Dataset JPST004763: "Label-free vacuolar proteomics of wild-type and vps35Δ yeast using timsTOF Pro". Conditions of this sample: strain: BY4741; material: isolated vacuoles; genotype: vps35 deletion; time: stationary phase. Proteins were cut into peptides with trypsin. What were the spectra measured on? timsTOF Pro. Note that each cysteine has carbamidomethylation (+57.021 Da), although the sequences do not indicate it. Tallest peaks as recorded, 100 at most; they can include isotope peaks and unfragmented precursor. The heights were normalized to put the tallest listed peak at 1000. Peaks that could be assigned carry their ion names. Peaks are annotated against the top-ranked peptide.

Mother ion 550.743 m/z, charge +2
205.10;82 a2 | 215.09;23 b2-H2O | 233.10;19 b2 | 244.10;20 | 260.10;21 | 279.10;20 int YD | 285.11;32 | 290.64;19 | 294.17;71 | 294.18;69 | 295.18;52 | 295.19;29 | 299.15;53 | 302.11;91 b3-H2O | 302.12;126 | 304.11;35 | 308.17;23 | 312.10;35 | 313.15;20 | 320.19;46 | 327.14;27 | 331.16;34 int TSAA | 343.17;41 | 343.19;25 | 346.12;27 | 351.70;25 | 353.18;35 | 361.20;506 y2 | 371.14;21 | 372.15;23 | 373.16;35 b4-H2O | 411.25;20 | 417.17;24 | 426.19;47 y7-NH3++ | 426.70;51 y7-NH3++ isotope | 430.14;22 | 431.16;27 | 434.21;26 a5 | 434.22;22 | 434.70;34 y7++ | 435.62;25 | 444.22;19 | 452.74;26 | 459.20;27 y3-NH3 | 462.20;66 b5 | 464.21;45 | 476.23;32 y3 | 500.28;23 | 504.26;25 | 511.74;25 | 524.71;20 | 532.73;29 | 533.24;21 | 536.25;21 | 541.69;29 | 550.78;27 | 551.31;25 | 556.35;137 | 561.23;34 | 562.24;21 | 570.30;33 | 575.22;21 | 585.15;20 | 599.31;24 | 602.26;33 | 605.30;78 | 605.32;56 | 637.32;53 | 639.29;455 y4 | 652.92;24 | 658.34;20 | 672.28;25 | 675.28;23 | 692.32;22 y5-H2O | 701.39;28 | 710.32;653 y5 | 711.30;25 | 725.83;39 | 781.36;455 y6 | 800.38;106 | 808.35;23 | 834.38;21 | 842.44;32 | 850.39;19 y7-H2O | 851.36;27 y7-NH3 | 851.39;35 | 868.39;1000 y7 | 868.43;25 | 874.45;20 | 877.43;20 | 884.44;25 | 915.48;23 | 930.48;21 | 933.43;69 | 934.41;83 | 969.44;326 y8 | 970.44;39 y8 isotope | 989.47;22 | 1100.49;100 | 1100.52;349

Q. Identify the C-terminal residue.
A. Arginine, i.e. R.

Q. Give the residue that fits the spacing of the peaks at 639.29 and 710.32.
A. The interval measures 71.03 and matches alanine (A), residue mass 71.04.

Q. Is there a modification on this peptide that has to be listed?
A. No, none.

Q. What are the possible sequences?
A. MTSAAYDWR
Confidence in the match: 0.99
Next best: none

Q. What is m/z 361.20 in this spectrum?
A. m/z 361.20 is assigned as y2, that is, the last 2 residues (WR), charge 1+.

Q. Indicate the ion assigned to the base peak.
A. That's y7 at m/z 868.39, in other words the last 7 residues (SAAYDWR), charge 1+.

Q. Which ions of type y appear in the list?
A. y2, y3, y4, y5, y6, y7 and y8.

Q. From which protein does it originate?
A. Phospholipid:diacylglycerol acyltransferase (LRO1, P40345), residues 279 to 287.